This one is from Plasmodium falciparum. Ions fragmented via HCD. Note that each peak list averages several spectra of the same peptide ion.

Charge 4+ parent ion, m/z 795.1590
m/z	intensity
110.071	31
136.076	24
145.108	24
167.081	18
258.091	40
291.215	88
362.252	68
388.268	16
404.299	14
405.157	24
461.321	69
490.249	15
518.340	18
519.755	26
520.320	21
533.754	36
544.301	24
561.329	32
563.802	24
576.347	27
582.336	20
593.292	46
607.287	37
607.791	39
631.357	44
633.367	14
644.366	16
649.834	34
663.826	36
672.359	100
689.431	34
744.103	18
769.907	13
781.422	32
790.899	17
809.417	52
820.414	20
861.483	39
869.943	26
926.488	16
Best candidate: (itraq4)-WVGGQHPC(cam)FIIAEIGQNHQGDLDVAK(itraq4), 0.99
Molecular formula: C136[13C]6H217N39[15N]2O40S
Residues whose order the peaks leave open: W1-G4, P7-C8, A12-E13, I14-N17, H18-Q19, G20-D21
Fragment annotation:
110.071  imm H
145.108  tag ion
258.091  internal-PC(cam)
291.215  y1
362.252  y2
405.157  internal-PC(cam)F
461.321  y3
533.754  b8++
544.301  b4
563.802  y9++
576.347  y4
607.287  b9++
607.791  b9++ isotope
644.366  a5
663.826  b10++
672.359  b5
689.431  y5
769.907  y13++
781.422  a6
790.899  precursor-NH3++++
809.417  b6
820.414  b13++
861.483  y7
869.943  y15++
926.488  y16++